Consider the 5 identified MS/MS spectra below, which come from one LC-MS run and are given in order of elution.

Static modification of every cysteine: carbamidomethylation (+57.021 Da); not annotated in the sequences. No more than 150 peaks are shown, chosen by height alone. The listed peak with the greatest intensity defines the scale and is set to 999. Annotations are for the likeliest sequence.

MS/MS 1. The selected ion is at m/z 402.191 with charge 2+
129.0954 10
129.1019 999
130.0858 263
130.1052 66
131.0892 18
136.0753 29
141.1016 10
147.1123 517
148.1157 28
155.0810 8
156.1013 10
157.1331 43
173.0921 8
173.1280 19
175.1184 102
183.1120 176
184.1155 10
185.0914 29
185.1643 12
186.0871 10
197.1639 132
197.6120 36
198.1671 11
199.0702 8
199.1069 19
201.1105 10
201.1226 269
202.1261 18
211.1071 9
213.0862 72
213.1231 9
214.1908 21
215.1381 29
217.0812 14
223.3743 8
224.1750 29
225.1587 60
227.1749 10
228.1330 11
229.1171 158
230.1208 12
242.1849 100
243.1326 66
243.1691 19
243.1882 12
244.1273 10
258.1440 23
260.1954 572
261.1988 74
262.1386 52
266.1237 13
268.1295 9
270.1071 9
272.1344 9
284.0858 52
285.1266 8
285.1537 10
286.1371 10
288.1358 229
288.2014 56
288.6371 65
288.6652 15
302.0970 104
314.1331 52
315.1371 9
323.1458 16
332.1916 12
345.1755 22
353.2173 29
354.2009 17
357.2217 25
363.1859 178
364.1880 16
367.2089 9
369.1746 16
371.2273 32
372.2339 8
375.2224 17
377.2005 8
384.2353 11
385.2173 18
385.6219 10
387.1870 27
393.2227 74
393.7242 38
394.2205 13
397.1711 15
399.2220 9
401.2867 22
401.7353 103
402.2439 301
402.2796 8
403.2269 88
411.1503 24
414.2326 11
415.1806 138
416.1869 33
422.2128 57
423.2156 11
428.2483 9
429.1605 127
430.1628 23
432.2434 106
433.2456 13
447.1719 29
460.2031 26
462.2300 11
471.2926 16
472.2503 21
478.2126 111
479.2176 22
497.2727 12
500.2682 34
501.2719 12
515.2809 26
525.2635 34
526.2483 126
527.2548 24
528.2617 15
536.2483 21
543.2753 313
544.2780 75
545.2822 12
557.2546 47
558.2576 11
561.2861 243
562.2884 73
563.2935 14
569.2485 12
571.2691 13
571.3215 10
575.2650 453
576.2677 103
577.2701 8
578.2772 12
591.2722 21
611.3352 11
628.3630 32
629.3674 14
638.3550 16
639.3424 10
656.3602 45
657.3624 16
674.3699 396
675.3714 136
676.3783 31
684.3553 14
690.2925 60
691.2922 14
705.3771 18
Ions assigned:
- 129.1019: y1-18
- 147.1123: y1
- 575.2650: y5
- 201.1226: a2
- 130.0858: y1-17
- 288.1358: y5^2
- 363.1859: y3
- 229.1171: b2
- 429.1605: internal DPDT
- 478.2126: y4
- 576.2677: y5 M+1
- 130.1052: y1-18 M+1
- 288.6371: y5^2 M+1
- 690.2925: y6
- 262.1386: y2
- 314.1331: internal PDT
- 557.2546: y5-18
- 148.1157: y1 M+1
- 460.2031: y4-18
- 430.1628: internal DPDT M+1
- 345.1755: y3-18
- 479.2176: y4 M+1
- 131.0892: y1-17 M+1
- 202.1261: a2 M+1
- 364.1880: y3 M+1
- 691.2922: y6 M+1
- 230.1208: b2 M+1
- 558.2576: y5-18 M+1
- 244.1273: y2-18
- 211.1071: b2-18
- 315.1371: internal PDT M+1
- 577.2701: y5 M+2
Peptide call: LDPDTDK
ID confidence: 99%
Lower-ranked matches: none found
Formula: C33H54N8O15
Explained intensity: 43%
Order not shown by the fragments: none
Probably co-isolated: KLEGDLK, charge 2, m/z 401.73; its peaks: b2 242.1849, y2 260.1954, b3 371.2273, y3 375.2224, b4 428.2483, y4 432.2434, b5 543.2753, y5 561.2861, b6 656.3602, y6 674.3699

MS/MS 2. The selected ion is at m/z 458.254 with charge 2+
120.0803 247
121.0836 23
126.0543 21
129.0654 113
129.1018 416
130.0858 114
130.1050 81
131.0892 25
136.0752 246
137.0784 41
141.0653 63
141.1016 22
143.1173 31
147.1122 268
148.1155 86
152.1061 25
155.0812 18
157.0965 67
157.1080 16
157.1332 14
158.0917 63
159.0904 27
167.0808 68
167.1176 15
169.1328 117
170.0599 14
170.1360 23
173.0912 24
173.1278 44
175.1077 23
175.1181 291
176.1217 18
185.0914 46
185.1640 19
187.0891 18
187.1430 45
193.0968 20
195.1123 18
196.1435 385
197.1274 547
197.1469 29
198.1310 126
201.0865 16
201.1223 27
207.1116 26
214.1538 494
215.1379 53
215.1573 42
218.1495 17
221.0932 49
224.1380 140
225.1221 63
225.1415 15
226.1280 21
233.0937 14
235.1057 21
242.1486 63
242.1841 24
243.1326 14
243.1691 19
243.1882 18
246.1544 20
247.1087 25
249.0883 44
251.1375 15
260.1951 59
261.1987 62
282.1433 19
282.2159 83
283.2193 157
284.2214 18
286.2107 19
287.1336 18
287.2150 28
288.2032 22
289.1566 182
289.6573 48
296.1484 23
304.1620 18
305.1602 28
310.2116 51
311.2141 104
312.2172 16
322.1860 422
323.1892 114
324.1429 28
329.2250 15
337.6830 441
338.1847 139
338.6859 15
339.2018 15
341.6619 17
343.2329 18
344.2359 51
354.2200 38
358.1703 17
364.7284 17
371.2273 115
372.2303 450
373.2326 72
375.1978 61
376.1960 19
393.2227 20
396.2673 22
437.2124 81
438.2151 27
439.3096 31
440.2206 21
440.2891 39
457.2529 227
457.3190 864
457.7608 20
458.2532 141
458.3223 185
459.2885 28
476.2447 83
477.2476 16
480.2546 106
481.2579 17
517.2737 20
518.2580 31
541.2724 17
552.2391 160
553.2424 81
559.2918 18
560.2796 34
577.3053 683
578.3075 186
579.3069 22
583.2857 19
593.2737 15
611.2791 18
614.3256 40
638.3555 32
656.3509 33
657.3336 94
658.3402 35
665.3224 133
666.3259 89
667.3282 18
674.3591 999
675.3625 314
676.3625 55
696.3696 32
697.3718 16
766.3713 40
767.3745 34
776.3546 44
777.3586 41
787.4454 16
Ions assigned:
- 674.3591: y6
- 577.3053: y5
- 214.1538: a2
- 337.6830: y6^2
- 675.3625: y6 M+1
- 175.1181: y1
- 120.0803: immonium F
- 578.3075: y5 M+1
- 289.1566: y5^2
- 458.2532: p^2
- 224.1380: b2-18
- 338.1847: y6^2 M+1
- 480.2546: y4
- 657.3336: y6-17
- 167.0808: internal PS-18
- 157.0965: internal PS-28
- 158.0917: y1-17
- 225.1221: b2-17
- 242.1486: b2
- 676.3625: y6 M+2
- 289.6573: y5^2 M+1
- 185.0914: internal PS
- 215.1573: a2 M+1
- 658.3402: y6-17 M+1
- 560.2796: y5-17
- 656.3509: y6-18
- 207.1116: internal SF-28
- 121.0836: immonium F M+1
- 579.3069: y5 M+2
- 235.1057: internal SF
- 226.1280: b2-17 M+1
- 246.1544: y2
- 393.2227: y3
- 376.1960: y3-17
- 282.1433: internal PPS
- 176.1217: y1 M+1
- 195.1123: internal PP
- 559.2918: y5-18
- 481.2579: y4 M+1
- 787.4454: y7
- 157.1080: y1-18
- 225.1415: b2-18 M+1
- 167.1176: internal PP-28
- 338.6859: y6^2 M+2
- 339.2018: b3
Peptide call: QLPPSFAR
ID confidence: 99%
Lower-ranked matches: none found
Formula: C42H66N12O11
Explained intensity: 40%
Order not shown by the fragments: none

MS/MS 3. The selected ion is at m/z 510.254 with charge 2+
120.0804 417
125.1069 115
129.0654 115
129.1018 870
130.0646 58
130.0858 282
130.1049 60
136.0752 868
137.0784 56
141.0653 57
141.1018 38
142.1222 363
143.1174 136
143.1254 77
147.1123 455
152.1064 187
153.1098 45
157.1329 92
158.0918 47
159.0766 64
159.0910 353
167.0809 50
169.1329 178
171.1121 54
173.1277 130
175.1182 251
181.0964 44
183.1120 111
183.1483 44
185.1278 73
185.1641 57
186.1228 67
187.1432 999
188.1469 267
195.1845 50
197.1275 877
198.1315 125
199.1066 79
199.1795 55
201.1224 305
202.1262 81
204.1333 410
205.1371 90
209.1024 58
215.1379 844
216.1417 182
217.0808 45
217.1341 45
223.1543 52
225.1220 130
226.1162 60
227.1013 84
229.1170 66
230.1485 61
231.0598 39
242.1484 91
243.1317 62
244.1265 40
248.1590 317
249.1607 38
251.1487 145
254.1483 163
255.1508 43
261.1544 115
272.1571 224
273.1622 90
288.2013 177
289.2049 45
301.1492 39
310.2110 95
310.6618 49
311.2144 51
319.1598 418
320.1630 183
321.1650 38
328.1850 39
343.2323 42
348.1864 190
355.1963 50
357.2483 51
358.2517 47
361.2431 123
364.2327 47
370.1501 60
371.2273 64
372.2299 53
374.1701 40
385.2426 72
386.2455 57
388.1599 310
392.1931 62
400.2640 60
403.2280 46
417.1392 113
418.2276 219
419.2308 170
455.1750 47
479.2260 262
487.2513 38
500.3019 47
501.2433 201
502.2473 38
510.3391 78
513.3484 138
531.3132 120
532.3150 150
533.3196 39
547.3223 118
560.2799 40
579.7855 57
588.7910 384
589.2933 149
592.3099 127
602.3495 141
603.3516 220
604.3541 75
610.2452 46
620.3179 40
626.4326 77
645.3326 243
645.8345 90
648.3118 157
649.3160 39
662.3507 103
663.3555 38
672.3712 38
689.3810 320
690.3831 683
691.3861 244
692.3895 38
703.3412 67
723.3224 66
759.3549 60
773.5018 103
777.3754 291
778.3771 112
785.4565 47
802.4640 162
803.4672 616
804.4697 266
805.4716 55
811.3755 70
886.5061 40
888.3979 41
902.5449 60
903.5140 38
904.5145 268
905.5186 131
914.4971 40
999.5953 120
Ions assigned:
- 129.1018: y1-18
- 215.1379: a2
- 147.1123: y1
- 159.0910: immonium W
- 248.1590: y2
- 777.3754: y6
- 130.0858: y1-17
- 501.2433: p-18^2
- 216.1417: a2 M+1
- 225.1220: b2-18
- 361.2431: y3
- 547.3223: y4
- 778.3771: y6 M+1
- 662.3507: y5
- 243.1317: b2
- 230.1485: y2-18
- 130.1049: y1-18 M+1
- 455.1750: b4-18
- 343.2323: y3-18
- 663.3555: y5 M+1
- 249.1607: y2 M+1
Peptide call: ELDDWLTK
ID confidence: 99%
Lower-ranked matches: none found
Formula: C46H70N10O16
Explained intensity: 21%
Order not shown by the fragments: E1-L2
Probably co-isolated: LTLSALVDGK, charge 2, m/z 508.80; its peaks: y2 204.1333, y3 319.1598, y4 418.2276, y5 531.3132, y6 602.3495, y7 689.3810, y8 802.4640, y9 903.5140

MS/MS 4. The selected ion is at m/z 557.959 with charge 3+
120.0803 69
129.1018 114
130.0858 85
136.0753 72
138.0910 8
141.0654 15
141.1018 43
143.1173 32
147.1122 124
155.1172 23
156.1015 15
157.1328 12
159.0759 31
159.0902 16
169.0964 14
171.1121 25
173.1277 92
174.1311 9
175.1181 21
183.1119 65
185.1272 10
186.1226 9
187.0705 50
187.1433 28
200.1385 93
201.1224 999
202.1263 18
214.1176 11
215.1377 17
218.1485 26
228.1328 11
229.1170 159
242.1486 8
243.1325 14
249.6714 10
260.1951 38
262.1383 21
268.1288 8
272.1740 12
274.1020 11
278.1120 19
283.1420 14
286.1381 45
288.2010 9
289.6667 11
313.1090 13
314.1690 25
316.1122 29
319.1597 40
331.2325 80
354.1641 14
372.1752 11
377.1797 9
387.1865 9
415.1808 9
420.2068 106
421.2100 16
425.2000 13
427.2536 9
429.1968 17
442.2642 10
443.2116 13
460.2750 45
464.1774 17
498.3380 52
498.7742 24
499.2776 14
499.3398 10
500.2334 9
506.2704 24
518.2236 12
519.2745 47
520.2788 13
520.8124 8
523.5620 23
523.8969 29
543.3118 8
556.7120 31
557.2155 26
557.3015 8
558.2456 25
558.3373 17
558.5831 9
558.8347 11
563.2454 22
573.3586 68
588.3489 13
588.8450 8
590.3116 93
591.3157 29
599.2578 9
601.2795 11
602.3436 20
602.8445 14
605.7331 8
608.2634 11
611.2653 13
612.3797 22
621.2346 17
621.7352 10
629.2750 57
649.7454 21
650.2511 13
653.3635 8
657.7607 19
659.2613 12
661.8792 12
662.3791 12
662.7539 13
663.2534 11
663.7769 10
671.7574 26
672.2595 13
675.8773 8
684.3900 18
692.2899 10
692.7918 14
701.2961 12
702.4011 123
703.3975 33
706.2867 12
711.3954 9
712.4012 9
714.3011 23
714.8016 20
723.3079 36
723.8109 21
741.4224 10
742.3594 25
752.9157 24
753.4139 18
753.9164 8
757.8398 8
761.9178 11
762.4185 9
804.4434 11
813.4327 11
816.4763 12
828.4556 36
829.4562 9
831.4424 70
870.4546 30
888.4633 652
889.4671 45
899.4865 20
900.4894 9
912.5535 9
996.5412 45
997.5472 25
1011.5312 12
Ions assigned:
- 136.0753: immonium Y
- 498.3380: y4
- 187.0705: b2
- 996.5412: y9
- 828.4556: y7
- 159.0759: a2
- 997.5472: y9 M+1
- 498.7742: y9^2
- 612.3797: y5
- 563.2454: b5
- 175.1181: y1
- 899.4865: y8
- 464.1774: b4
- 499.2776: y9^2 M+1
- 662.3791: y12^2 M+1
- 661.8792: y12^2
- 499.3398: y4 M+1
- 249.6714: y4^2
- 741.4224: y6
- 288.2010: y2
- 829.4562: y7 M+1
- 900.4894: y8 M+1
- 653.3635: y12-17^2
Peptide call: ADYNVLPASENPLLR
ID confidence: 90%
Lower-ranked matches: none found
Formula: C74H118N20O24
Explained intensity: 10%
Order not shown by the fragments: A1-D2, P12-L13
Probably co-isolated: TVNTKRVIQYFATIAVTGDK, charge 4, m/z 557.06; its peaks: y1 147.1122, b2 201.1224, y2 262.1383, y3 319.1597, y4 420.2068, y5 519.2745, y6 590.3116, y7 703.3975, y8 804.4434, b8 912.5535

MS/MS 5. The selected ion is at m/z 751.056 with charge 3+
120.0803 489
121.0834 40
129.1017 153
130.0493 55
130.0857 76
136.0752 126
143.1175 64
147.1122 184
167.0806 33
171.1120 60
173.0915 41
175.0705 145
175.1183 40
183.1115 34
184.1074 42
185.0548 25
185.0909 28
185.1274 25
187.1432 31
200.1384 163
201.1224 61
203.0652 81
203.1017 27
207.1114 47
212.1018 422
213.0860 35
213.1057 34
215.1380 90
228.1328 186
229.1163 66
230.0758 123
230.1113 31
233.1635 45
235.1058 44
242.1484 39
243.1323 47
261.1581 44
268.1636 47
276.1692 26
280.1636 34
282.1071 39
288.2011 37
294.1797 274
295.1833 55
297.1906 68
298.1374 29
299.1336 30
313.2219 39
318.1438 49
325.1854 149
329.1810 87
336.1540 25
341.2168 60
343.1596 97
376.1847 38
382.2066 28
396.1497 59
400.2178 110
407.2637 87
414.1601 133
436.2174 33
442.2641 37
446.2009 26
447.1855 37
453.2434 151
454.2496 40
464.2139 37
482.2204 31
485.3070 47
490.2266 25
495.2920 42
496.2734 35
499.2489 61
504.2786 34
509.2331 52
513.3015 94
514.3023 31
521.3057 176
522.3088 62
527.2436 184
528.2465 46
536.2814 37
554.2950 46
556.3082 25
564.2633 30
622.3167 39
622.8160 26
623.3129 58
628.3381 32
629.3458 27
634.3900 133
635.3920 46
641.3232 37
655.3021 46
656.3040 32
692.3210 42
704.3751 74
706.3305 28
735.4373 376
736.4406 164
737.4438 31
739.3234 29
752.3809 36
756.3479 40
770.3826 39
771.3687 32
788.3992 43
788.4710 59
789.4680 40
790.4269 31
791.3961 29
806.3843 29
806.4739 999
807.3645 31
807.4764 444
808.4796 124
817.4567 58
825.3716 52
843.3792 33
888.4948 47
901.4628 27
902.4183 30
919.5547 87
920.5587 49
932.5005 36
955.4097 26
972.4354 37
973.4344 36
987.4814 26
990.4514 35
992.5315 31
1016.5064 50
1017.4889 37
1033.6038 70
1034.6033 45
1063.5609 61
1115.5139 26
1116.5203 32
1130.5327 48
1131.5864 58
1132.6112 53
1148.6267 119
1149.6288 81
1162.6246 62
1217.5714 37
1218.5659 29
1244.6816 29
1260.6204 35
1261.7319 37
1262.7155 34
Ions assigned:
- 806.4739: y7
- 120.0803: immonium F
- 807.4764: y7 M+1
- 212.1018: internal PN
- 735.4373: y6
- 294.1797: y2
- 228.1328: internal NI
- 527.2436: b5
- 147.1122: y1
- 521.3057: y4
- 736.4406: y6 M+1
- 200.1384: internal NI-28
- 129.1017: y1-18
- 453.2434: internal PNIQ
- 325.1854: internal PNI
- 175.0705: a2
- 634.3900: y5
- 414.1601: b4
- 808.4796: y7 M+2
- 230.0758: internal DN
- 1148.6267: y10
- 400.2178: internal NIAT
- 343.1596: internal LDN
- 215.1380: internal TL
- 407.2637: y3
- 329.1810: internal TLN
- 919.5547: y8
- 1149.6288: y10 M+1
- 203.0652: b2
- 130.0857: y1-17
- 1033.6038: y9
- 229.1163: internal LD
- 522.3088: y4 M+1
- 499.2489: a5
- 201.1224: internal LD-28
- 341.2168: internal LNI
- 396.1497: b4-18
- 788.4710: y7-18
- 295.1833: y2 M+1
- 825.3716: b8-18
- 509.2331: b5-18
- 920.5587: y8 M+1
- 318.1438: internal TSF-18
- 207.1114: internal SF-28
- 635.3920: y5 M+1
- 554.2950: internal PNIQT
- 528.2465: b5 M+1
- 655.3021: b6
- 1034.6033: y9 M+1
- 261.1581: y4^2
- 235.1058: internal SF
- 184.1074: internal PN-28
- 173.0915: internal AT
- 789.4680: y7-18 M+1
- 756.3479: b7
- 121.0834: immonium F M+1
- 454.2496: internal PNIQ M+1
- 242.1484: internal IQ
- 282.1071: b3-18
- 376.1847: internal FLD
- 464.2139: internal QTSF
- 442.2641: internal TLNI
- 641.3232: internal PNIQTS
- 972.4354: b9-18
- 973.4344: b9-18 M+1
- 990.4514: b9
- 213.1057: internal PN M+1
- 504.2786: y4-17
- 167.0806: internal SP-18
- 843.3792: b8
- 656.3040: b6 M+1
- 230.1113: internal QT
- 187.1432: internal TL-28
- 737.4438: y6 M+2
- 299.1336: internal SPN
- 739.3234: b7-17
- 1244.6816: y11-17
- 185.0909: internal SP
- 276.1692: y2-18
- 336.1540: internal TSF
- 490.2266: internal FLDN
- 185.0548: b2-18
- 185.1274: internal IA
Peptide call: DSPNIQTSFLDNIATLNIFK
ID confidence: 99%
Lower-ranked matches: none found
Formula: C101H159N25O33
Explained intensity: 75%
Order not shown by the fragments: D1-S2, P3-N4

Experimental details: The specimen is from Mus musculus. Sample conditions: strain: C57BL/6J; material: quadriceps muscle; extract: multiplexed kinase inhibitor bead enrichment. Digest: trypsin. Mass spectrometer: Q Exactive HF. Fragmentation method: HCD.